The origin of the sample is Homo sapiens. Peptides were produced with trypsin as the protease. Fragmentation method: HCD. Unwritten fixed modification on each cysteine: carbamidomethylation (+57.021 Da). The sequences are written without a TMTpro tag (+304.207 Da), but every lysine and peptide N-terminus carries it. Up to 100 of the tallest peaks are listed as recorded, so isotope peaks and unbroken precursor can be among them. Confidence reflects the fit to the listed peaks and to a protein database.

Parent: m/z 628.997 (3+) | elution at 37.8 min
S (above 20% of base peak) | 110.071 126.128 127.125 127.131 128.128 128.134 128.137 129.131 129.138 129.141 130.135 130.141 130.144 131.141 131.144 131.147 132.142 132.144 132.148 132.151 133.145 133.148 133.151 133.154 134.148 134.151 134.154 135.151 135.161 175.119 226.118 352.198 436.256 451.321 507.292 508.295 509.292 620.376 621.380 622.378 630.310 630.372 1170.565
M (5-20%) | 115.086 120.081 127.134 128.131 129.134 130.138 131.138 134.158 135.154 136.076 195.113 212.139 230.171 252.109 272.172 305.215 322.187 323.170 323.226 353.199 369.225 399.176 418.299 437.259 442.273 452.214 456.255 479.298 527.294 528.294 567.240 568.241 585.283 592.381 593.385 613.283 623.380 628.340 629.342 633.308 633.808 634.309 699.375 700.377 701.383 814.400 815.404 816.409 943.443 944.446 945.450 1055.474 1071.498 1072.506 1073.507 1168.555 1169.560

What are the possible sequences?
MALPPQEDATASPPR
Match probability: 99%

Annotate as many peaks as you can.
m/z 620.376: b3
m/z 507.292: b2
m/z 508.295: b2 M+1
m/z 132.148: tag reporter
m/z 130.141: tag reporter
m/z 133.151: tag reporter
m/z 134.148: tag reporter
m/z 131.144: tag reporter
m/z 129.131: tag reporter
m/z 128.134: tag reporter
m/z 130.135: tag reporter
m/z 175.119: y1
m/z 126.128: tag reporter
m/z 127.131: tag reporter
m/z 129.138: tag reporter
m/z 134.154: tag reporter
m/z 131.141: tag reporter
m/z 133.145: tag reporter
m/z 436.256: b1
m/z 130.144: tag reporter
m/z 129.141: tag reporter
m/z 135.151: tag reporter
m/z 132.142: tag reporter
m/z 134.151: tag reporter
m/z 135.161: tag reporter
m/z 352.198: y3-NH3
m/z 128.128: tag reporter
m/z 132.144: tag reporter
m/z 127.125: tag reporter
m/z 131.147: tag reporter
m/z 128.137: tag reporter
m/z 132.151: tag reporter
m/z 133.154: tag reporter
m/z 133.148: tag reporter
m/z 226.118: PQ internal
m/z 129.134: tag reporter
m/z 699.375: y7
m/z 131.138: tag reporter
m/z 634.309: y12²⁺ M+2
m/z 369.225: y3
m/z 134.158: tag reporter
m/z 305.215: intact tag
m/z 135.154: tag reporter
m/z 127.134: tag reporter
m/z 130.138: tag reporter
m/z 592.381: a3
m/z 128.131: tag reporter
m/z 527.294: y5
m/z 633.808: y12²⁺ M+1
m/z 323.170: PPQ internal
m/z 456.255: y4
m/z 943.443: y9
m/z 567.240: PPQED internal
m/z 593.385: a3 M+1
m/z 814.400: y8
m/z 528.294: y5 M+1
m/z 1072.506: y10 M+1
m/z 568.241: PPQED internal M+1
m/z 437.259: b1 M+1
m/z 633.308: y12²⁺
m/z 195.113: PP internal
m/z 1073.507: y10 M+2
m/z 1168.555: y11
m/z 452.214: PPQE internal
m/z 1071.498: y10
m/z 479.298: a2
m/z 272.172: y2
m/z 353.199: y3-NH3 M+1

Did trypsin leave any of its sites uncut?
Count: 0.

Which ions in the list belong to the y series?
y1, y2, y3, y4, y5, y7, y8, y9, y10, y11 and y12.

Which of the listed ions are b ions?
b1, b2 and b3.